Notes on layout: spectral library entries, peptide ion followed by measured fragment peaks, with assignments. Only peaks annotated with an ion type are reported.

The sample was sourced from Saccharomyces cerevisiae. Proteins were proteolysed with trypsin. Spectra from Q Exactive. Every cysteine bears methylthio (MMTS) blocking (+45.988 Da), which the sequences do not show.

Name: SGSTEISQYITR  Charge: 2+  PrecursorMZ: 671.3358
145.060; 8.2 <b2>
175.118; 6.8 <y1>
214.078; 3.9 <b3-H2O>
231.096; 5.5 <internal-TE>
232.090; 8.0 <b3>
276.164; 13.4 <y2>
300.116; 6.3 <internal-STE-H2O>
315.127; 13.3 <b4-H2O>
318.130; 4.9 <internal-STE>
389.251; 6.4 <y3>
444.168; 8.3 <b5-H2O>
462.179; 6.1 <b5>
552.311; 17.9 <y4>
680.367; 17.0 <y5>
767.400; 100.0 <y6>
880.483; 64.7 <y7>
1009.531; 32.7 <y8>
1110.569; 7.9 <y9>
Estimated probability: 99%

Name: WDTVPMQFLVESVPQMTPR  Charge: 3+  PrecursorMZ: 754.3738
159.091; 7.5 <immonium W>
226.118; 8.6 <internal-PQ>
272.171; 8.3 <y2>
302.113; 6.9 <b2>
357.157; 15.1 <internal-PMQ>
365.188; 11.2 <y6++>
385.149; 11.9 <b3-H2O>
403.159; 9.3 <b3>
458.204; 4.9 <internal-PQMT>
484.219; 6.9 <b4-H2O>
504.224; 7.1 <internal-PMQF>
617.309; 7.7 <internal-PMQFL>
632.314; 6.1 <y5>
716.376; 8.8 <internal-PMQFLV>
729.369; 100.0 <y6>
828.433; 6.2 <y7>
858.379; 6.4 <b7>
1005.448; 6.0 <b8>
1044.510; 17.2 <y9>
1143.579; 11.9 <y10>
Estimated probability: 99%